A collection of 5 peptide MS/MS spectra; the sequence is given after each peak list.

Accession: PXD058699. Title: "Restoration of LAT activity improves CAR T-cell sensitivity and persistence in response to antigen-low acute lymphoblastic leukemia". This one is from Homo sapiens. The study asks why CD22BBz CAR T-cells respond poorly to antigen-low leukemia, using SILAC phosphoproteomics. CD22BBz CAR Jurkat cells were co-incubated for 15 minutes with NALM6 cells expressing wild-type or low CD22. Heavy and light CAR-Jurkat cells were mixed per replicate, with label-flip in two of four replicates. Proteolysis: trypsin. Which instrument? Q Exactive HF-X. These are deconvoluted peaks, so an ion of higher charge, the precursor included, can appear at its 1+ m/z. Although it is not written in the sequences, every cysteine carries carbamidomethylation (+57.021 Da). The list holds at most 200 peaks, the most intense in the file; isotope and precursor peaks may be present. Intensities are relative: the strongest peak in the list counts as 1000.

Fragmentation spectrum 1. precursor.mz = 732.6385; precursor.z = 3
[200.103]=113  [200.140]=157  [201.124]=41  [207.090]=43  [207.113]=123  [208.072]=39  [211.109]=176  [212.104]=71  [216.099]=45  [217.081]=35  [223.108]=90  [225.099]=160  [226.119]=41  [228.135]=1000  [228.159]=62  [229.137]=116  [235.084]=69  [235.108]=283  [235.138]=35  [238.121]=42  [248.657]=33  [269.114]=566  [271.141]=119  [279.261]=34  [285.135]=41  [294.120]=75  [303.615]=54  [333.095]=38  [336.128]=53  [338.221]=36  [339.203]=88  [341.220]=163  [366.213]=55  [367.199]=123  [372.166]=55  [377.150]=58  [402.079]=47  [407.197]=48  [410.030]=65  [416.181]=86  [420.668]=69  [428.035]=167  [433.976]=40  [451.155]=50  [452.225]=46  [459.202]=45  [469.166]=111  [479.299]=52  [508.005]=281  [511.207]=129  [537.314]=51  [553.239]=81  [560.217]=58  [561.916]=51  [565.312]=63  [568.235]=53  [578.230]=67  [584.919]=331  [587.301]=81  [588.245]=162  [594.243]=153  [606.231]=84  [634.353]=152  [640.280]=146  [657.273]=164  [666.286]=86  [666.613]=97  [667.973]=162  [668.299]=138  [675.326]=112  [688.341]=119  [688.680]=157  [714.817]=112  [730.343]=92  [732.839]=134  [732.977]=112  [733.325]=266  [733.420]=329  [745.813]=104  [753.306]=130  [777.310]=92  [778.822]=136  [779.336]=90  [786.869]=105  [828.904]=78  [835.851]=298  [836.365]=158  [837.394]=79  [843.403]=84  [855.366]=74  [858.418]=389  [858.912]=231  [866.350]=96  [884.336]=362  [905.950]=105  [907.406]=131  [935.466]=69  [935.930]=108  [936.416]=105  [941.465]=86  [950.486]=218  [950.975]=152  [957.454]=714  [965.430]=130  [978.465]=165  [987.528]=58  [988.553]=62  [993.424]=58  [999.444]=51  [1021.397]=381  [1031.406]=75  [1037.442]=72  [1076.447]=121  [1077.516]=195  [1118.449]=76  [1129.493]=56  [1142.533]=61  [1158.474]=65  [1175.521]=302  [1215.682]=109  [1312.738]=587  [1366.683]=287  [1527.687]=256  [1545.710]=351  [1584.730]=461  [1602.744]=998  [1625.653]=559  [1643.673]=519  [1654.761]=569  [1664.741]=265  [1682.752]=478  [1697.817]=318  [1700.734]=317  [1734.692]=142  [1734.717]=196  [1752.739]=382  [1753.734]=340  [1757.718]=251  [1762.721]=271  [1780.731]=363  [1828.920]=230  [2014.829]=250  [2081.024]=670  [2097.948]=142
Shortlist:
1) LNLSHS[Phospho]ETNVHDESHFSY (95%)
Specificity: one end was not made by the enzyme; Stretches of unproven order: L1-N2, S4-H5, S6-N9, D12-E13
Matched peaks:
ion	m/z
a2	200.140
b2-NH3	211.109
b2	228.135
b2 M+1	229.137
y2	269.114
b3	341.220
int SHF	372.166
y3	416.181
int NLSH	452.225
int SHFS	459.202
int HDES	469.166
y8^2	511.207
a5	537.314
y4	553.239
b5	565.312
y5	640.280
b13^2	778.822
y14-H3PO4^2	835.851
y7	884.336
b9-H3PO4	978.465
y8	1021.397
b9	1076.447
b10-H3PO4	1077.516
b10-NH3	1158.474
b10	1175.521
b14-H3PO4	1545.710
b14-H2O	1625.653
b14	1643.673
b15-H3PO4	1682.752
a15	1752.739
a15 M+1	1753.734
y15-H3PO4	1757.718
b15-H2O	1762.721
b15	1780.731
b17	2014.829

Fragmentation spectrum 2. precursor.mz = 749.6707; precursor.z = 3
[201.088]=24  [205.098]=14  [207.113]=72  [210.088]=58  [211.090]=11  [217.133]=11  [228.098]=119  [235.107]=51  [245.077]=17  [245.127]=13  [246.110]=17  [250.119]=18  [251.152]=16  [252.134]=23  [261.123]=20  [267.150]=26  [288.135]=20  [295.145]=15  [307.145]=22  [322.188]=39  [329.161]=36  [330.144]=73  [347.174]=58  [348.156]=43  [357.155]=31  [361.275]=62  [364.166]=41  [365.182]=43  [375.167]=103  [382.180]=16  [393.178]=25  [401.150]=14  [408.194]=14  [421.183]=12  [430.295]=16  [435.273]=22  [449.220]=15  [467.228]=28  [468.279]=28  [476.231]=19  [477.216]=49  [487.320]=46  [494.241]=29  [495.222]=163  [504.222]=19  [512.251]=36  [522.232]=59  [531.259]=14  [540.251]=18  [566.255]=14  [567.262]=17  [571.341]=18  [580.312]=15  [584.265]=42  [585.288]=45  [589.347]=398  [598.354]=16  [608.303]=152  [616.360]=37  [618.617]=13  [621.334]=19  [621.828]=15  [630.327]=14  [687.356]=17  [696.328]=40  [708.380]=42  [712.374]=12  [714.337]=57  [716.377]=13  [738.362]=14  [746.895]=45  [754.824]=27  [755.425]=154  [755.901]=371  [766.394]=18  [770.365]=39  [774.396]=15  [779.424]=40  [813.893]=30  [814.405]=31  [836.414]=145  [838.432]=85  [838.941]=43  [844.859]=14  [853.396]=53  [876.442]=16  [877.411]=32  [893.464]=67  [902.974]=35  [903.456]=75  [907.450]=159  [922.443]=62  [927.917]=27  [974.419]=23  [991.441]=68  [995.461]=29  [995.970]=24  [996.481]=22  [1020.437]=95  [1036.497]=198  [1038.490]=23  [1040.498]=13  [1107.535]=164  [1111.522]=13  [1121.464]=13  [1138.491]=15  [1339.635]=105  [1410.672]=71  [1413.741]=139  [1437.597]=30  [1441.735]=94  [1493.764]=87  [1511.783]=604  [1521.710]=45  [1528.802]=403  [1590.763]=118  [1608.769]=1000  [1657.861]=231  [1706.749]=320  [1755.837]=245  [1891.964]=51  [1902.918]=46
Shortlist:
1) GTSFFPTAGGFRS[Phospho]PS[Phospho]PGLFR with an M+1 precursor (90%)
Stretches of unproven order: G1-S3, P6-T7, G9-S13, P14-S15, P16-G17, F19-R20
Matched peaks:
ion	m/z
b3-H2O	228.098
b3	246.110
y2	322.188
int SFF-H2O	364.166
a4	365.182
b4-H2O	375.167
int SFF	382.180
b4	393.178
y3	435.273
a5	512.251
b5-H2O	522.232
int PTAGGF	531.259
b5	540.251
y5	589.347
y13^2	754.824
y7-H3PO4	755.425
y15-H2O^2	844.859
y7	853.396
y18-H3PO4^2	995.461
y18-H3PO4^2 M+1	995.970
y18-H3PO4^2 M+2	996.481
y12-H3PO4	1339.635
y13-H3PO4	1410.672
y12	1437.597
y15-H3PO4	1608.769
y15	1706.749
y16-H3PO4	1755.837
y17-H3PO4	1902.918

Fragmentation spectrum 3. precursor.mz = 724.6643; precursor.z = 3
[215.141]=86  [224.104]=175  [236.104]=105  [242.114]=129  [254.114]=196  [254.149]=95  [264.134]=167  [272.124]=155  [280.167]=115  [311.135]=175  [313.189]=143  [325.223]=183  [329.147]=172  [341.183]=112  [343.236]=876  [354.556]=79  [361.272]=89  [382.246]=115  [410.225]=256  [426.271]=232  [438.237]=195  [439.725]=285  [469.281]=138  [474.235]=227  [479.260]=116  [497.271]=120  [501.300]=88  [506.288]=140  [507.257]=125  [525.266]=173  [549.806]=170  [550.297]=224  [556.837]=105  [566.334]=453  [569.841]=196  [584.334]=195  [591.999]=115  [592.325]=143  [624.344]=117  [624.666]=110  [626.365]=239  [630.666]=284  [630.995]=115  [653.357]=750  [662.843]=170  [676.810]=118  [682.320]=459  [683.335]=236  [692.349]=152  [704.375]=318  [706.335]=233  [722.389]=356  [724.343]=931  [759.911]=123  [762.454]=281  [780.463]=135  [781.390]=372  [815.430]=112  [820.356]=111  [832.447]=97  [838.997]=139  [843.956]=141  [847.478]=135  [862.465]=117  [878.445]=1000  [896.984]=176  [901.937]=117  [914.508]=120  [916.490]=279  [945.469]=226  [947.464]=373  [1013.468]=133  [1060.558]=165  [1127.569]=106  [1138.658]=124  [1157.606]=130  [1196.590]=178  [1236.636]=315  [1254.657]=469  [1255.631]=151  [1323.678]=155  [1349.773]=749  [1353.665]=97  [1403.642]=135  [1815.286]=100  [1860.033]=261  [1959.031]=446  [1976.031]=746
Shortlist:
1) SPSGPVKS[Phospho]PPLS[Phospho]PVGTT[Phospho]PVK (85%)
2) something unlisted (15%)
Stretches of unproven order: S1-S3, P5-V6, P9-L11, G15-T17, P18-K20
Matched peaks:
ion	m/z
int PSG-H2O	224.104
int PSG	242.114
b3-H2O	254.114
int GPV	254.149
b3	272.124
b4-H2O	311.135
y3-H2O	325.223
b4	329.147
int SGPV	341.183
y3	343.236
int GPVK	382.246
b9-H3PO4^2	410.225
y4-H3PO4	426.271
int PSGPV	438.237
y8^2	439.725
y9-H3PO4^2	474.235
a6	497.271
b6-H2O	507.257
b6	525.266
int PSGPVK	566.334
y6-H3PO4	584.334
b7	653.357
y12^2	676.810
y6	682.320
b8-H3PO4	722.389
y8-H3PO4	780.463
y7	781.390
b8	820.356
y8	878.445
y17-H3PO4^2	901.937
b10-H3PO4	916.490
y18-H3PO4^2	945.469
y9-H3PO4	947.464
y10-H3PO4	1060.558
b11	1127.569
y11-H3PO4	1157.606
b12-H3PO4	1196.590
y12-H3PO4	1254.657

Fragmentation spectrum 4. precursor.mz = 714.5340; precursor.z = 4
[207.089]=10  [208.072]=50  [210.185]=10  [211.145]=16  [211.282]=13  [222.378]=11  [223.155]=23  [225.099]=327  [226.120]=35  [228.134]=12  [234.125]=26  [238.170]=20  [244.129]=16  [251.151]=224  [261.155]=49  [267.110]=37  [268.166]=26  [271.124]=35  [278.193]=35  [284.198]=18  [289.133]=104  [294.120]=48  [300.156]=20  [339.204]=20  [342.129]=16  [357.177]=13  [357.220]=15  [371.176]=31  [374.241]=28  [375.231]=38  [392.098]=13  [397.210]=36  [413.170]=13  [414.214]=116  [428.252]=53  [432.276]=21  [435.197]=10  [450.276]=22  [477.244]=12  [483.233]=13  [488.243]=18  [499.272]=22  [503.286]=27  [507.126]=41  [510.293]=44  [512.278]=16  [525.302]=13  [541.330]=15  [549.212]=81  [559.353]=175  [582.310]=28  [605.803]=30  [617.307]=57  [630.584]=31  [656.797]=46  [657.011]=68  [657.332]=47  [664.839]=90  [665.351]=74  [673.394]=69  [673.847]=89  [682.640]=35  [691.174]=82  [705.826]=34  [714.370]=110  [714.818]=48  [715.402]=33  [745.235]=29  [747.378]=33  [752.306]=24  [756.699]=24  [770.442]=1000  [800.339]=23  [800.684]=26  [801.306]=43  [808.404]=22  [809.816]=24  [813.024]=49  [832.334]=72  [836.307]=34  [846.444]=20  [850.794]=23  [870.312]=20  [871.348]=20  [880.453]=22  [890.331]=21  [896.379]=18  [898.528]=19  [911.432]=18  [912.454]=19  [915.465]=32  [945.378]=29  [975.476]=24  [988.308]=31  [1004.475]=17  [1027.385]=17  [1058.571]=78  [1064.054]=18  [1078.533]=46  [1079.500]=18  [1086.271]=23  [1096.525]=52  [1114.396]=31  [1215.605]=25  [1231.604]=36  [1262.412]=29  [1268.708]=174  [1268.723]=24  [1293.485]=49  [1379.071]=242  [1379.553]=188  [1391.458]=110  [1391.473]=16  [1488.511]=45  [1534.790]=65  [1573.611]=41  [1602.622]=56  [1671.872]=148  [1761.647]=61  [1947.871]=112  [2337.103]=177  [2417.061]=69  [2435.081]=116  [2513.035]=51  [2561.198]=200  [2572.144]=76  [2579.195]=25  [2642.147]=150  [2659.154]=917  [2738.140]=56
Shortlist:
1) SHS[Phospho]DS[Phospho]DLS[Phospho]DHHEPICKPGLELNK (98%)
Stretches of unproven order: S1-H2, S5-D9, H11-E12, P13-I14, C15-K16, G18-L19, N22-K23
Matched peaks:
ion	m/z
b2-H2O	207.089
b2	225.099
y2-NH3	244.129
y2	261.155
int PGL	268.166
b3-H3PO4	294.120
int GLE	300.156
int ELN	357.177
int PIC	371.176
y3	374.241
b3	392.098
int PGLE	397.210
int HEPI	477.244
int PICK	499.272
y4	503.286
b4	507.126
int PGLEL	510.293
y13^3	512.278
y6	673.394
b6-H3PO4	691.174
b12-H3PO4^2	745.235
y7	770.442
y9	1058.571
y11	1268.708
y14	1671.872

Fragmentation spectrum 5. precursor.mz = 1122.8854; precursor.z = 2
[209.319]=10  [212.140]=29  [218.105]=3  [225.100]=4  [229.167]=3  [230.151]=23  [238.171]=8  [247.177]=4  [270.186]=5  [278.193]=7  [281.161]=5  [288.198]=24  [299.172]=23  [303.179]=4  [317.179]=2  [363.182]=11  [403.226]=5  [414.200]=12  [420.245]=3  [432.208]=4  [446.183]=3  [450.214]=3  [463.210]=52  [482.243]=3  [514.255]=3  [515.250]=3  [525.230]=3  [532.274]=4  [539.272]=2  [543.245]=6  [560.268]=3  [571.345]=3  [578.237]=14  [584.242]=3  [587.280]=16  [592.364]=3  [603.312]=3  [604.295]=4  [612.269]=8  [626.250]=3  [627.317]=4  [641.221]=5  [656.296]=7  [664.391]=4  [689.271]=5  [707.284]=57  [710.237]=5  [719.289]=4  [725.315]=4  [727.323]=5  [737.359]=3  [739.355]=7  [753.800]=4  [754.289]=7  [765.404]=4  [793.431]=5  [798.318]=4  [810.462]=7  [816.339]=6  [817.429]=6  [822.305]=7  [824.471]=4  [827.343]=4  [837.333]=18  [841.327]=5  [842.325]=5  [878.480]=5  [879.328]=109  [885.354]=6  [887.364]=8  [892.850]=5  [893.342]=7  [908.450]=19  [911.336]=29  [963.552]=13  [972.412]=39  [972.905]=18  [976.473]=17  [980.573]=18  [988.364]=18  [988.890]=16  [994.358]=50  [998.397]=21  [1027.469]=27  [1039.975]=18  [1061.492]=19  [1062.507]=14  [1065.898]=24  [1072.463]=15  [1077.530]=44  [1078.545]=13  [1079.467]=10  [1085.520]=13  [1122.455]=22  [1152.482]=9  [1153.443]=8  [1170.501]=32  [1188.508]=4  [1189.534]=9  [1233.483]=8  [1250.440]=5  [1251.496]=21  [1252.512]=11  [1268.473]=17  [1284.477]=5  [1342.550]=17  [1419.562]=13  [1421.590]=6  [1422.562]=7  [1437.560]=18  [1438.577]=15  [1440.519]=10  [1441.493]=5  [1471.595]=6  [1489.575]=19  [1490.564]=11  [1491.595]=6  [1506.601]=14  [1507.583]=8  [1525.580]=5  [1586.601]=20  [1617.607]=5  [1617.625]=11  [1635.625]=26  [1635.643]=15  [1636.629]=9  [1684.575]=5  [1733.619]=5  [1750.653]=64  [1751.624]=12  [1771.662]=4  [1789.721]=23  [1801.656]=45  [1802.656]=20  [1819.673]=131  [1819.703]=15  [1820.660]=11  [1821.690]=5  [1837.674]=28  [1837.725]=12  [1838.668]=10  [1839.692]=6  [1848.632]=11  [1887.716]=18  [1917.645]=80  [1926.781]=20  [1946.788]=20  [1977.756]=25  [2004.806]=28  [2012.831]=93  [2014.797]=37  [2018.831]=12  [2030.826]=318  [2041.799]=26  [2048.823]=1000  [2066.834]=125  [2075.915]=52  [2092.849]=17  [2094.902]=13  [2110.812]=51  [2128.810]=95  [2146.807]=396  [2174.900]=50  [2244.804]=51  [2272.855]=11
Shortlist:
1) TKS[Phospho]DES[Phospho]GEEKN[Deamidated]GDEDCQR (90%)
Stretches of unproven order: T1-K2, D4-E5, G7-E8, E9-K10, Q17-R18
Matched peaks:
ion	m/z
b2-H2O	212.140
b2	230.151
b3-H3PO4	299.172
y2	303.179
b4-H3PO4	414.200
y3-NH3	446.183
y3	463.210
b5-H3PO4	543.245
y4	578.237
y10^2	626.250
b5	641.221
y5-H2O	689.271
y5	707.284
b6-H3PO4	710.237
y12^2	719.289
y13-H3PO4^2	753.800
y6	822.305
y7	879.328
y8	994.358
b10-H3PO4	1153.443
y10-H2O	1233.483
y10	1251.496
b11-H3PO4	1268.473
y12-H2O	1419.562
y12	1437.560
b13-H3PO4	1440.519
y14-H3PO4	1635.625
y14-H3PO4 M+1	1636.629
y15-H3PO4	1750.653
y15	1848.632
y16-H3PO4	1917.645